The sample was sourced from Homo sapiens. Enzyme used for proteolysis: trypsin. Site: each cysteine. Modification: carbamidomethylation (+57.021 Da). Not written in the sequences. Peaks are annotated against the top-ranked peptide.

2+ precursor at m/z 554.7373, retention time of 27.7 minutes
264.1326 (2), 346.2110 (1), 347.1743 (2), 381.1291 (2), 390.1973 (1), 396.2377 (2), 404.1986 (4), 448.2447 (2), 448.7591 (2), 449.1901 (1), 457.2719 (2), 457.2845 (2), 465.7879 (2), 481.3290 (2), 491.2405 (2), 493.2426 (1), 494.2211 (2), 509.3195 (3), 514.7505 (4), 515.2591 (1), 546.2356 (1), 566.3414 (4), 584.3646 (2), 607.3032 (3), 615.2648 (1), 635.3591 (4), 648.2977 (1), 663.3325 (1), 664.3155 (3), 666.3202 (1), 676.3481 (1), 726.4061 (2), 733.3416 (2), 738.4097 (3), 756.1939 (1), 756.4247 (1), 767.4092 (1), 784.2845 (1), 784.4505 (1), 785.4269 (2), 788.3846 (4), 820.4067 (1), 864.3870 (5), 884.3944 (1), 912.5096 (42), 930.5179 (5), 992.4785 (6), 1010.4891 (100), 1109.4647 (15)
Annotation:
y5	615.2648
b3	381.1291
b4	494.2211
b5	607.3032
b6	664.3155
y3-H3PO4	347.1743
y4-H3PO4	404.1986
b4-H3PO4	396.2377
b5-H3PO4	509.3195
b6-H3PO4	566.3414
b7-H3PO4	733.3416
b8-H3PO4	864.3870
precursor-NH3^2	546.2356
Proposed sequence: RGS[Phospho]LLGS[Phospho]MK, 0.90
Monoisotopic mass: 1107.4549 Da; Precursor error: +4.6 ppm; Share of listed intensity explained: 13%; Cleavages seen: 4 of 8; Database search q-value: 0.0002; Protein: Junctophilin-1 (JPH1, Q9HDC5); Position in protein: 214-222; Neutral mass: 1107.460 Da; Order not fixed by the main ion series: R1-S3, S7-K9